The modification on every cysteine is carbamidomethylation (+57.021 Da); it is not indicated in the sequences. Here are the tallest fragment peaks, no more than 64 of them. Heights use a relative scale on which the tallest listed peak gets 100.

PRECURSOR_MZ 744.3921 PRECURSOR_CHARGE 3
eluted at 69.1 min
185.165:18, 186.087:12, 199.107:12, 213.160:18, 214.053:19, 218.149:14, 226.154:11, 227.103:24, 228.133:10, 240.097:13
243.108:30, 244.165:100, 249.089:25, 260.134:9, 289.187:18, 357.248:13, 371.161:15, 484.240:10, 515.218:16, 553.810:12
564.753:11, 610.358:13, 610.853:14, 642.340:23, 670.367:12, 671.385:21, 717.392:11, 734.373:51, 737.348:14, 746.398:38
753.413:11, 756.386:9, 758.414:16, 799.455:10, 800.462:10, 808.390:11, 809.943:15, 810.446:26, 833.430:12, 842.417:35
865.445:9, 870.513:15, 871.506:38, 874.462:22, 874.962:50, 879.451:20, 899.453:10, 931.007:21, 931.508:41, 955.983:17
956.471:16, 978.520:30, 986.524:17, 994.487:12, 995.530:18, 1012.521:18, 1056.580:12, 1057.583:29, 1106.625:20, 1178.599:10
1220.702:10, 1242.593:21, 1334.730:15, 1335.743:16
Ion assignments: 218.149 -> y2+; 289.187 -> y3+; 879.451 -> y8+; 978.520 -> y9+; 1106.625 -> y10+; 553.810 -> y10++; 610.358 -> y11++; 1334.730 -> y12+; 717.392 -> y13++; 809.943 -> y15++; 874.462 -> y16++; 931.007 -> y17++; 243.108 -> b3+; 371.161 -> b4+; 865.445 -> y16-H2O++; 986.524 -> y18-NH3++; 810.446 -> y15++ isotope; 931.508 -> y17++ isotope; 1335.743 -> y12+ isotope
Suggested sequence: GGQQLENAVDIKVENFSIAAK (99%)
Mods: none
Calculated mass: 2230.1594 Da
Error: -2.2 ppm
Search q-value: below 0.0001
Taxon: Nasonia vitripennis
Stretches of unproven order: G1-Q3, N7-A8, E14-I18, A20-K21

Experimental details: Sample species: Nasonia vitripennis. The proteins underwent trypsin digestion. The peptides were measured on Q Exactive HF.